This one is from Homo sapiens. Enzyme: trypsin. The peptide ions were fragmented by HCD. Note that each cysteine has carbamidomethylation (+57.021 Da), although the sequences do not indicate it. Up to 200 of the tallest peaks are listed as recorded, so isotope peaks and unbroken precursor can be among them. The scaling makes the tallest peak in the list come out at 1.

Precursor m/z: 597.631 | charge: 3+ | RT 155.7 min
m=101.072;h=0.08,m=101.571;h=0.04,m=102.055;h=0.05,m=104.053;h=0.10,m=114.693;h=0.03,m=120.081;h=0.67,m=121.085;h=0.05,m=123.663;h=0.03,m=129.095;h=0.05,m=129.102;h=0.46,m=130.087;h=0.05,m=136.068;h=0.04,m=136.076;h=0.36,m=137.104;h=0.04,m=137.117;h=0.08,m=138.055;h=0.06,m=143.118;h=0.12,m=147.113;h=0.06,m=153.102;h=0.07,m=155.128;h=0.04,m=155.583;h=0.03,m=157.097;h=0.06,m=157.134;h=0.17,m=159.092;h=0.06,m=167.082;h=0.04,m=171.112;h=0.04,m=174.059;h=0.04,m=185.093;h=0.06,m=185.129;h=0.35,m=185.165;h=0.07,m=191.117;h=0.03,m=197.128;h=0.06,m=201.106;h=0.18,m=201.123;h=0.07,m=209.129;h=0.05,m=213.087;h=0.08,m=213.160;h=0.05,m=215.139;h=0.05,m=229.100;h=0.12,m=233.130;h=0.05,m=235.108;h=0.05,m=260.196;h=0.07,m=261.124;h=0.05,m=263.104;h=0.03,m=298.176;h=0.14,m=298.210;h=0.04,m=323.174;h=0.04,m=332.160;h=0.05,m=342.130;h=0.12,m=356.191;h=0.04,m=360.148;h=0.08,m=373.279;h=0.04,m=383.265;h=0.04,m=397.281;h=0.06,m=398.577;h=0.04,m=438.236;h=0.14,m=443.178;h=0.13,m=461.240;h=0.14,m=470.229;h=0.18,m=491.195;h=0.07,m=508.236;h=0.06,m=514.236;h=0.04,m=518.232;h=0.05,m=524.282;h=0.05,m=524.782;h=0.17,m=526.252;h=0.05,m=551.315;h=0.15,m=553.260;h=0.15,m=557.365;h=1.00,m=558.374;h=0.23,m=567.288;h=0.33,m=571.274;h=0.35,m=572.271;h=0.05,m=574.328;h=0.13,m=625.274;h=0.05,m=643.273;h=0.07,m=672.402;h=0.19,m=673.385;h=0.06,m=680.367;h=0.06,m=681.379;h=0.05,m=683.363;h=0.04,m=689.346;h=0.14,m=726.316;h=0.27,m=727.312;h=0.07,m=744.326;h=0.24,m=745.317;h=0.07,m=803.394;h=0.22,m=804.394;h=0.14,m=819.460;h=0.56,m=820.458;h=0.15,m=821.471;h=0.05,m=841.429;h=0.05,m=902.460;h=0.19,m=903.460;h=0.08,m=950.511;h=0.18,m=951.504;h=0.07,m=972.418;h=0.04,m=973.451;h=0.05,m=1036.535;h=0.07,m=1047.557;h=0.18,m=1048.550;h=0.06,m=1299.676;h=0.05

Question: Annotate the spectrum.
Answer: 102.055 immonium E; 104.053 immonium M; 120.081 immonium F; 121.085 immonium F M+1; 129.102 y1-18; 130.087 y1-17; 147.113 y1; 174.059 b1; 260.196 y2; 298.176 internal PSL; 342.130 internal PDE; 373.279 y3; 443.178 internal PDET; 470.229 internal KPDE; 491.195 internal PMFD; 514.236 b4; 524.282 y9(2+); 557.365 y5; 558.374 y5 M+1; 625.274 b5-18; 643.273 b5; 672.402 y6; 726.316 b6-18; 744.326 b6; 819.460 y7; 820.458 y7 M+1; 950.511 y8; 972.418 b8; 1047.557 y9

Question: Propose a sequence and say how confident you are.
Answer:
#1 (ac)-MKPDETPMFDPSLLK | near certain

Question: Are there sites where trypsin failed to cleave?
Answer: The peptide contains none.